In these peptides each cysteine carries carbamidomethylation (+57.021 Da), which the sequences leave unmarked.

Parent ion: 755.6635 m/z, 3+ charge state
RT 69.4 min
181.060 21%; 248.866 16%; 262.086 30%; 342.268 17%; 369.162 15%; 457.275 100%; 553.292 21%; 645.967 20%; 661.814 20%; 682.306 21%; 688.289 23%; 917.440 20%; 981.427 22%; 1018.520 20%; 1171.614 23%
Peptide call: NM[+15.9949]NM[+15.9949]EVNNHMAMIEENAIK 30%; NM[+15.9949]NMEVNNHM[+15.9949]AMIEENAIK 20%; NM[+15.9949]NMEVNNHMAM[+15.9949]IEENAIK 5%; something else 45%
Assignments, taking the likeliest candidate: 262.086 = b2 | 1018.520 = y9

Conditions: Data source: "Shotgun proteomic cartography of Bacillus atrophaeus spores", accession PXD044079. The sample analysed here came from Bacillus atrophaeus ATCC 9372. The sample: strain: ATCC 9372; material: spores; extract: SDS-PAGE single band, trypsin digest. Protein digestion was performed with trypsin. Recorded on Q Exactive HF.